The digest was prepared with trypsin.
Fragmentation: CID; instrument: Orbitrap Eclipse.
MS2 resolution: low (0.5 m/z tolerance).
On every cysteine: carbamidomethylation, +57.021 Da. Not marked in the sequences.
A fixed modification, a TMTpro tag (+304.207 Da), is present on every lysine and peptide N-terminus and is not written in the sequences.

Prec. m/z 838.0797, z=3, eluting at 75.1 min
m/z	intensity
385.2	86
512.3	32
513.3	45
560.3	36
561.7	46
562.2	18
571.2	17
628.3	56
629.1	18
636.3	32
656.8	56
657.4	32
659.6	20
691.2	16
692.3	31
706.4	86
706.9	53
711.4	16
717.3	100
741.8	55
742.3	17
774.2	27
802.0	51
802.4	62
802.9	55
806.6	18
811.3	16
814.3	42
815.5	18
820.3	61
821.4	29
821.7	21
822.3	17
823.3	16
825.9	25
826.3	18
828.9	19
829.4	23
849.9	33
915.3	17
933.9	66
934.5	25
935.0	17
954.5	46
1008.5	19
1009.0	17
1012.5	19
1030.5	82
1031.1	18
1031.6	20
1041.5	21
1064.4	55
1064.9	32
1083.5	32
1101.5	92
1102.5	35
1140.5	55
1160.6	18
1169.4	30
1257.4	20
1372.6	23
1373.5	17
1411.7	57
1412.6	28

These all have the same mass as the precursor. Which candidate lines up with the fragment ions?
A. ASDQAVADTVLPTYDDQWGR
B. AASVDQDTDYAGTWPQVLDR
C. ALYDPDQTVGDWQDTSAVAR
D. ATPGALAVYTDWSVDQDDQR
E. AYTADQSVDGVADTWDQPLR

Candidate E.

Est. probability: 99%
Peak labels:
385.2 → y3
513.3 → y4
628.3 → y5
814.3 → y6
1030.5 → y8
1101.5 → y9
1372.6 → y12
711.4 → b4
826.3 → b5
954.5 → b6
1041.5 → b7
1140.5 → b8
656.8 → b10++
1411.7 → b11
706.4 → b11++
741.8 → b12++
849.9 → b14++
1064.4 → b17++
1169.4 → b19++
1012.5 → y8-H2O
1160.6 → b19-H2O++
1102.5 → y9 13C
1373.5 → y12 13C
1412.6 → b11 13C